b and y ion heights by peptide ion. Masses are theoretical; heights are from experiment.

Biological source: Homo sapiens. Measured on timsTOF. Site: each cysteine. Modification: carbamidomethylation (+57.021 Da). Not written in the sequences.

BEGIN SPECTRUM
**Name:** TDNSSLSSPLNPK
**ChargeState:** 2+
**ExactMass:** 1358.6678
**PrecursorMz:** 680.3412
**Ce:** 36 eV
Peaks
[244.166:333] (y2)
[331.125:413] (b3)
[418.157:539] (b4)
[505.189:166] (b5)
[568.345:806] (y5)
[655.377:366] (y6)
[742.409:999] (y7)
[855.493:266] (y8)
[942.525:366] (y9)
[1029.557:120] (y10)
END SPECTRUM

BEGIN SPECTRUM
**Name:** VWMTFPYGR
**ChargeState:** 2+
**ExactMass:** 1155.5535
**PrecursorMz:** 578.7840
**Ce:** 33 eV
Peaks
[492.257:999] (y4)
[639.325:369] (y5)
[740.373:583] (y6)
[871.413:714] (y7)
[925.428:309] (b7)
END SPECTRUM

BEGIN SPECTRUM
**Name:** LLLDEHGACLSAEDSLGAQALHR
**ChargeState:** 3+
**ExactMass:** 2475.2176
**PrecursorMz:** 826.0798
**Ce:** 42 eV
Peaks
[312.178:827] (y2)
[340.259:517] (b3)
[376.712:494] (y7++)
[455.286:586] (b4)
[496.299:413] (y4)
[584.329:700] (b5)
[598.805:827] (y11++)
[605.300:539] (b11++)
[624.358:448] (y5)
[695.395:276] (y6)
[721.388:620] (b6)
[752.416:804] (y7)
[762.854:999] (b14++)
[778.409:264] (b7)
[806.370:769] (b15++)
[849.446:609] (b8)
[865.500:632] (y8)
[891.422:678] (b17++)
[946.955:620] (y18++)
[952.532:264] (y9)
[1009.477:230] (b9)
[1011.477:344] (y19++)
[1067.559:505] (y10)
[1122.561:436] (b10)
[1125.532:712] (y21++)
[1209.593:126] (b11)
[1354.671:103] (y13)
END SPECTRUM

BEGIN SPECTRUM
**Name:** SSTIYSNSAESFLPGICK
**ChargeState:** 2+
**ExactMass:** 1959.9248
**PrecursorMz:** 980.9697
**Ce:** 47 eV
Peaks
[307.143:386] (y2)
[389.203:433] (b4)
[552.266:127] (b5)
[574.302:999] (y5)
[639.298:346] (b6)
[687.386:513] (y6)
[840.373:346] (b8)
[1208.598:293] (y11)
[1274.554:353] (b12)
[1322.641:73] (y12)
[1409.673:186] (y13)
[1572.736:626] (y14)
END SPECTRUM

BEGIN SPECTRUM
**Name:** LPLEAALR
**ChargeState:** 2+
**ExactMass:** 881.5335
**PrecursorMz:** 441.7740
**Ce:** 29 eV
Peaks
[211.144:610] (b2)
[288.203:427] (y2)
[430.277:465] (y4)
[524.308:541] (b5)
[559.320:282] (y5)
[672.404:564] (y6)
[769.457:999] (y7)
END SPECTRUM

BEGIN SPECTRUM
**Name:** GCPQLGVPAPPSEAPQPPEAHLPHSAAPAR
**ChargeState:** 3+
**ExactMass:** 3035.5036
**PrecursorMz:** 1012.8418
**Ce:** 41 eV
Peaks
[443.171:543] (b4)
[556.255:716] (b5)
[572.315:409] (y6)
[613.276:440] (b6)
[712.345:999] (b7)
[873.955:527] (y17++)
[1079.045:354] (y21++)
[1127.607:464] (y11)
[1163.090:669] (y23++)
[1164.576:401] (b23++)
[1212.625:330] (y24++)
[1241.135:488] (y25++)
END SPECTRUM

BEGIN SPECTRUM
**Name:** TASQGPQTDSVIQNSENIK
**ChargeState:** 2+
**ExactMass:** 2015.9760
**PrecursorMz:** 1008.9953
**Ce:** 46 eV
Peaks
[503.282:874] (y4)
[704.357:874] (y6)
[771.363:333] (b8)
[832.416:777] (y7)
[886.390:819] (b9)
[945.500:999] (y8)
[1072.491:749] (b11)
[1185.575:361] (b12)
[1313.633:458] (b13)
[1347.675:943] (y12)
END SPECTRUM

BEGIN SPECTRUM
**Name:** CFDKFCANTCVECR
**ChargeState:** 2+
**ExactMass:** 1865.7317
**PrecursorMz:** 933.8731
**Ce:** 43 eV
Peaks
[308.106:862] (b2)
[335.150:715] (y2)
[423.133:620] (b3)
[464.192:999] (y3)
[551.228:862] (b4)
[563.261:925] (y4)
[698.297:725] (b5)
[723.291:841] (y5)
[824.339:463] (y6)
[858.327:631] (b6)
[929.364:547] (b7)
[938.382:683] (y7)
[1009.419:252] (y8)
[1043.407:126] (b8)
[1169.450:326] (y9)
[1316.518:252] (y10)
END SPECTRUM

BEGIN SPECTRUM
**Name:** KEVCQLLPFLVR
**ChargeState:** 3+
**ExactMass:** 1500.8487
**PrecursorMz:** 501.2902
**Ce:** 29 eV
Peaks
[316.200:238] (y5++)
[323.155:49] (b5++)
[357.213:335] (b3)
[387.271:113] (y3)
[429.284:238] (y7++)
[517.244:443] (b4)
[534.340:292] (y4)
[631.393:999] (y5)
[645.302:497] (b5)
[744.477:65] (y6)
[758.387:367] (b6)
[857.561:211] (y7)
END SPECTRUM